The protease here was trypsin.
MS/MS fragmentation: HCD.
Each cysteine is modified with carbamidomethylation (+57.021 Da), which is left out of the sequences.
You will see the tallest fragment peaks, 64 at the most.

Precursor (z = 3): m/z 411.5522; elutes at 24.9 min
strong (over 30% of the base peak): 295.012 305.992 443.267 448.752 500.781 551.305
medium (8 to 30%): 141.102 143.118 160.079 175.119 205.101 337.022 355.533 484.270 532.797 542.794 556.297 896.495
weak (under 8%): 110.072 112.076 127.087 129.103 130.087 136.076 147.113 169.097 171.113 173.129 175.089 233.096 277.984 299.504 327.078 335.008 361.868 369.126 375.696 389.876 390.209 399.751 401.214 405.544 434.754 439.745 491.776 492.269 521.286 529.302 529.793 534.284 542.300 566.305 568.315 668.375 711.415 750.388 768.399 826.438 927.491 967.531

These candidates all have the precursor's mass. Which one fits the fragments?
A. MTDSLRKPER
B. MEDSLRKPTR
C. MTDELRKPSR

Candidate A: MTDSLRKPER. A count of matched b and y ions gives 7 for A, 2 for B and 5 for C.

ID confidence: 99%
Fragment matches:
- y1+, 175.119
- y3+, 401.214
- y6++, 399.751
- y7++, 443.267
- y8++, 500.781
- y9++, 551.305
- b2+, 233.096
- y7-NH3++, 434.754
- y8-H2O++, 491.776
- y8-NH3++, 492.269
- y9-H2O++, 542.300
- y9-NH3++, 542.794
- a2+, 205.101